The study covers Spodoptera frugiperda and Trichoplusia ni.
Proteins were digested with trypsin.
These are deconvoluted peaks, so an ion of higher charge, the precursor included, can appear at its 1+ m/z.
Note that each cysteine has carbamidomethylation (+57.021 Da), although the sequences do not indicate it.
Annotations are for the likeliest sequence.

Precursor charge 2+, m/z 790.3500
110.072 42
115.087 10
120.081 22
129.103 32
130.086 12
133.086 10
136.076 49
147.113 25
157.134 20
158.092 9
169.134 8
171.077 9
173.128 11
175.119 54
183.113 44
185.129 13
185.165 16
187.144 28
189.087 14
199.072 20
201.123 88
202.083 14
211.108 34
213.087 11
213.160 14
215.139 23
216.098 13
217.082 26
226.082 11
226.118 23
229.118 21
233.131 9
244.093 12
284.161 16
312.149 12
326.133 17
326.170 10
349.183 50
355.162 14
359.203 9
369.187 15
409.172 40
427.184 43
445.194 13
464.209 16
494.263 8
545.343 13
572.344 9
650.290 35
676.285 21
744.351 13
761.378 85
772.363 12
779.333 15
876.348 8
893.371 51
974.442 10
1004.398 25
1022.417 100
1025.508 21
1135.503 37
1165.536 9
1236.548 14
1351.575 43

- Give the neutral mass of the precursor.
  1578.685 Da [(m/z − 1.00728) × 2].

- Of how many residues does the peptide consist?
  Its length is 13 residues.

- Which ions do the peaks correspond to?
    175.12 y1
  349.18 y3
  464.21 y4
  650.29 y5
  779.33 y6
  893.37 y7
  1022.42 y8
  1135.50 y9
  1236.55 y10
  1351.58 y11
  229.12 b2
  445.19 b4
  158.09 y1-NH3
  876.35 y7-NH3
  1004.40 y8-H2O
  211.11 b2-H2O
  326.13 b3-H2O
  427.18 b4-H2O
  201.12 a2
  187.14 int TI-CO
  189.09 int DT-CO
  199.07 int DT-H2O
  215.14 int TI
  216.10 int EN-CO
  217.08 int DT
  226.08 int EN-H2O
  244.09 int EN

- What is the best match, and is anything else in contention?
  EVDTIENEWN[Deamidated]SSR
Estimated confidence: firm